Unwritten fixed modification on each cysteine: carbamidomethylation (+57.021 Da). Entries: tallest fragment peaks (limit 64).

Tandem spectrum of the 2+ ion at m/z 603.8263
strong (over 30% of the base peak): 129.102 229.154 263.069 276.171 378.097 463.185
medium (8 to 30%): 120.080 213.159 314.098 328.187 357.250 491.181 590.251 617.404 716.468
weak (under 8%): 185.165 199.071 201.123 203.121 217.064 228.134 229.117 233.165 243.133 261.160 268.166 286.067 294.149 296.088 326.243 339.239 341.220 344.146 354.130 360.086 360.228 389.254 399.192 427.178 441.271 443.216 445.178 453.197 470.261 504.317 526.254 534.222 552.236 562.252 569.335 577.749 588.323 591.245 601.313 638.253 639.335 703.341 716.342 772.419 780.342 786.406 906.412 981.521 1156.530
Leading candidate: M(+15.99)DDIVLFKPL (confidence 99%)
PTMs: oxidation on M1; Formula: C56H91N11O16S; Calculated mass: 1205.6366 Da; Mass error: +1.2 ppm; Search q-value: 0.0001; From protein: Chaperone protein ClpB (clpB, Q99VB5); Residues: 763-772; Protein's organism: Staphylococcus aureus; Peptide ends: one end was not made by the enzyme; Residues the ladder does not order: M1-D2, P9-L10
Ions assigned: {"immonium F": 120.080, "int. IV-CO": 185.165, "b2-CH4SO": 199.071, "int. DI-CO": 201.123, "int. IV": 213.159, "int. DI": 229.117, "y2": 229.154, "int. LF-CO": 233.165, "int. LF": 261.160, "b2": 263.069, "int. FK": 276.171, "b3-CH4SO": 314.098, "int. IVL": 326.243, "int. DIV": 328.187, "y3-H2O": 339.239, "int. DDI": 344.146, "y3": 357.250, "b3-H2O": 360.086, "int. VLF": 360.228, "b3": 378.097, "int. LFK": 389.254, "int. DIVL": 441.271, "int. DDIV": 443.216, "a4": 463.185, "b4": 491.181, "y4": 504.317, "b5-CH4SO": 526.254, "a5": 562.252, "b5": 590.251, "y5": 617.404, "b6-CH4SO": 639.335, "b6": 703.341, "y6": 716.468, "b7-CH4SO": 786.406}

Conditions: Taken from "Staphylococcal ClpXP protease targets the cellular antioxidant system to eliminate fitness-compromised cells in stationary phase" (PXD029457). Sample organism: Staphylococcus aureus. Proteins were subjected to digestion with trypsin. Measurements were performed with Orbitrap Fusion Lumos as the instrument.